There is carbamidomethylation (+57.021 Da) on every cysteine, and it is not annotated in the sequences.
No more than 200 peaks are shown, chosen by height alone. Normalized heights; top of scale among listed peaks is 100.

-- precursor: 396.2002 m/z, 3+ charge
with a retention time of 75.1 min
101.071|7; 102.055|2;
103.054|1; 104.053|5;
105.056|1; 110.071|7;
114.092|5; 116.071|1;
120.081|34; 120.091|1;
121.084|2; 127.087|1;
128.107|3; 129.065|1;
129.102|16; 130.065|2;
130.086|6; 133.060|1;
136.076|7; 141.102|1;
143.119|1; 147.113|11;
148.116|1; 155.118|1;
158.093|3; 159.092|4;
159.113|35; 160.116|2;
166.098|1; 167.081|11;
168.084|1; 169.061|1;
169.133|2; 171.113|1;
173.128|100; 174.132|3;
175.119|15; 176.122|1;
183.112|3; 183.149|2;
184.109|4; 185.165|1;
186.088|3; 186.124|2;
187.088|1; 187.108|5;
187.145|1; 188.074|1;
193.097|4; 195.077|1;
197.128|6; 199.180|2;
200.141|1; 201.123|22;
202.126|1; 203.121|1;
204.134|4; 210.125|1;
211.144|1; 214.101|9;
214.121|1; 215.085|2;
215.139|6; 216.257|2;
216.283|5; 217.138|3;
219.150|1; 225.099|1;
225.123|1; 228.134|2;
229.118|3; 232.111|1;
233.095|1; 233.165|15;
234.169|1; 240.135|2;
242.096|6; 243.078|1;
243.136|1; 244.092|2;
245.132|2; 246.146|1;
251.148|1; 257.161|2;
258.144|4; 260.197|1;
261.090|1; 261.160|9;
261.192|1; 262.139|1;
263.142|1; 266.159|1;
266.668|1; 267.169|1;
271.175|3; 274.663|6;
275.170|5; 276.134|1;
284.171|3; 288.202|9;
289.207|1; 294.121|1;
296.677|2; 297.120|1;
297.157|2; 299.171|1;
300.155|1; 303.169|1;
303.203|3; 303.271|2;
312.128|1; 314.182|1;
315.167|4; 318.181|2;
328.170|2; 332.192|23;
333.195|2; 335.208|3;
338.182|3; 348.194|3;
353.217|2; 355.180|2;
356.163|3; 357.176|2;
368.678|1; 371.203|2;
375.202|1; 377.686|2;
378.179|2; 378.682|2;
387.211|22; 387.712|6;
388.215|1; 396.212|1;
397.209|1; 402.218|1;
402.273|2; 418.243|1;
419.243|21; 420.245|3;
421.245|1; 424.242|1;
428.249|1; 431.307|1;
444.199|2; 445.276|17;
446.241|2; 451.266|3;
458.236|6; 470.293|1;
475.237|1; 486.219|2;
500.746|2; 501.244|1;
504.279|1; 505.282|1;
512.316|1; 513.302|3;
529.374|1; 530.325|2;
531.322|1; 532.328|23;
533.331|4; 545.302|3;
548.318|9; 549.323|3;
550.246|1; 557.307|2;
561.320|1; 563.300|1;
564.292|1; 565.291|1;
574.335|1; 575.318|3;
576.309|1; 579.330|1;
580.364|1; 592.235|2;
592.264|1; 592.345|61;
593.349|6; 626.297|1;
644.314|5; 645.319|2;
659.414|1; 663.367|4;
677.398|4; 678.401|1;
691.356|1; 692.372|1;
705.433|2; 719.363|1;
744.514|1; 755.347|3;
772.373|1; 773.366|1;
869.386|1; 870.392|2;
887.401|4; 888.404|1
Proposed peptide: SVLDQWSSHK
Certainty: fairly confident
Mods: none
Elemental formula: C52H79N15O17
Monoisotopic mass: 1185.5778 Da
Precursor error: +0.8 ppm
Matched intensity: 16%
Backbone bonds with an ion: 8 of 9
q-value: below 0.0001
Measured neutral mass: 1185.579 Da
Matched peaks: 101.071 (imm. Q), 110.071 (imm. H), 129.102 (y1-18), 130.086 (y1-17), 147.113 (y1), 148.116 (y1 isotope), 159.092 (imm. W), 159.113 (a2), 160.116 (a2 isotope), 187.108 (b2), 266.159 (y2-18), 284.171 (y2), 371.203 (y3), 377.686 (y6-18(2+)), 378.179 (y6-17(2+)), 378.682 (y6-17(2+) isotope), 444.199 (y7(2+)), 458.236 (y4), 500.746 (y8(2+)), 501.244 (y8(2+) isotope), 626.297 (y5-18), 644.314 (y5), 645.319 (y5 isotope), 755.347 (y6-17), 772.373 (y6), 869.386 (y7-18), 887.401 (y7), 888.404 (y7 isotope)
Probable second peptide in the scan: SLFLGQK/2 at m/z 396.73, with 201.123 (b2), 275.170 (y2), 332.192 (y3), 348.194 (b3), 445.276 (y4), 592.345 (y5), 705.433 (y6)

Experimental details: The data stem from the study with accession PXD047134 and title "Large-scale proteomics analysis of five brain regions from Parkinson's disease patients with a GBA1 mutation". Sample origin: Homo sapiens. Recorded for this sample: material: brain tissue; clinical group: idiopathic Parkinson's disease. Digestion enzyme: trypsin. How were the spectra acquired? On Q Exactive HF, using HCD.